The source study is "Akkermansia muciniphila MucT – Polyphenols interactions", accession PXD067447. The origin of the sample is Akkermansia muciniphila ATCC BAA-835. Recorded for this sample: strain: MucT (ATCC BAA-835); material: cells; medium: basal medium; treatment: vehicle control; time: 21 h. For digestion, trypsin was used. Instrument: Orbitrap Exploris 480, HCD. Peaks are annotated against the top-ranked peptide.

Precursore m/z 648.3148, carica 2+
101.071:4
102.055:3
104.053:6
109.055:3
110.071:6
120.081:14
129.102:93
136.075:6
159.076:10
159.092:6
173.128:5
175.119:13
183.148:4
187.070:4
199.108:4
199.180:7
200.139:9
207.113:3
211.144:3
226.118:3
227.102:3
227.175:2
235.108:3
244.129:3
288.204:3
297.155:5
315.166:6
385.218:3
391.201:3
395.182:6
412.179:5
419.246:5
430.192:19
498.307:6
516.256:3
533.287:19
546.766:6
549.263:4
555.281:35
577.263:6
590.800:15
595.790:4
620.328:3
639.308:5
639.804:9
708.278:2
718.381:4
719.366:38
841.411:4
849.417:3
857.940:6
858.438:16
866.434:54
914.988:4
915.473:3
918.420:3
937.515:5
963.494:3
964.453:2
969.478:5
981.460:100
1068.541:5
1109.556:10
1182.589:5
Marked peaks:
175.119	y1
288.204	y2
419.246	y3
533.287	y4
719.366	y5
866.434	y6
981.460	y7
1109.556	y8
555.281	y8^2
590.800	y9^2
187.070	b2
315.166	b3
430.192	b4
577.263	b5
516.256	y4-NH3
546.766	y8-NH3^2
297.155	b3-H2O
412.179	b4-H2O
159.076	a2
549.263	a5
639.308	precursor-H2O^2
639.804	precursor-NH3^2
200.139	internal AK
244.129	internal KD
104.053	immonium M
120.081	immonium F
159.092	immonium W
Best match: DAKDFWNMLR
Match confidence: almost certain, 99%
Could also be: none in contention
Share of listed intensity explained: 62%; Bond coverage: 9 of 9; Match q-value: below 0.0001; Protein's organism: Akkermansia muciniphila; Neutral mass: 1294.615 Da; Order not shown by the fragments: none